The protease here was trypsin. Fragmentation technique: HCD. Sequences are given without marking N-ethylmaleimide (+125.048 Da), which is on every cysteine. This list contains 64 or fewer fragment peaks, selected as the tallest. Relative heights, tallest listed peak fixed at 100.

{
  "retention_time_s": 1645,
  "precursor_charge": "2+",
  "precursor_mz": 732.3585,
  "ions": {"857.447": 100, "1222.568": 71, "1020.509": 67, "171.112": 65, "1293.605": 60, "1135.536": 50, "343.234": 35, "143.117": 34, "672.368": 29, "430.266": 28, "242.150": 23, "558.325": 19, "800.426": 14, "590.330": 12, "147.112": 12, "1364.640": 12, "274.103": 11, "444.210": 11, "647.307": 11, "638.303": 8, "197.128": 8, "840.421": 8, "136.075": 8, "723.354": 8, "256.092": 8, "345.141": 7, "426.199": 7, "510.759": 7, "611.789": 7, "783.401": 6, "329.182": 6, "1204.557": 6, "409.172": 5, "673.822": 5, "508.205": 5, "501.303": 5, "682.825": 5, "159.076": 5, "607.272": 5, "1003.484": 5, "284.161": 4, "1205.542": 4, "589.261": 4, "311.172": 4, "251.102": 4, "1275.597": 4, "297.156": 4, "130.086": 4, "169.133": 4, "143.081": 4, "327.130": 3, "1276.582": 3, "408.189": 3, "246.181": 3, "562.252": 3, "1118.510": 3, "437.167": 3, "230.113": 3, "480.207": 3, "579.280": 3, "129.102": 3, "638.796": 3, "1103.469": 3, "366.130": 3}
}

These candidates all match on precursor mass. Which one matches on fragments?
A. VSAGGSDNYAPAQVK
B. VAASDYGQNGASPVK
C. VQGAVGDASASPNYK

It is B, VAASDYGQNGASPVK.

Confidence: 0.99
Ion assignments:
m/z 129.10: y1-H2O
m/z 130.09: y1-NH3
m/z 136.08: immonium Y
m/z 143.08: internal AA
m/z 143.12: a2
m/z 147.11: y1
m/z 159.08: internal AS
m/z 169.13: internal PV-CO
m/z 171.11: b2
m/z 197.13: internal PV
m/z 230.11: internal AAS
m/z 242.15: b3
m/z 246.18: y2
m/z 256.09: internal ASD-H2O
m/z 274.10: internal ASD
m/z 284.16: internal SPV
m/z 311.17: b4-H2O
m/z 329.18: b4
m/z 343.23: y3
m/z 345.14: internal AASD
m/z 366.13: internal SDY
m/z 426.20: b5-H2O
m/z 430.27: y4
m/z 437.17: internal ASDY
m/z 444.21: b5
m/z 501.30: y5
m/z 510.76: y10++
m/z 558.33: y6
m/z 579.28: a6
m/z 589.26: b6-H2O
m/z 607.27: b6
m/z 611.79: y12++
m/z 638.30: y13-H2O++
m/z 638.80: y13-NH3++
m/z 647.31: y13++
m/z 672.37: y7
m/z 673.82: y14-H2O++
m/z 682.83: y14++
m/z 723.35: p-H2O++
m/z 783.40: y8-NH3
m/z 800.43: y8
m/z 840.42: y9-NH3
m/z 857.45: y9
m/z 1003.48: y10-NH3
m/z 1020.51: y10
m/z 1103.47: b12-H2O
m/z 1118.51: y11-NH3
m/z 1135.54: y11
m/z 1204.56: y12-H2O
m/z 1205.54: y12-NH3
m/z 1222.57: y12
m/z 1275.60: y13-H2O
m/z 1276.58: y13-NH3
m/z 1293.61: y13
m/z 1364.64: y14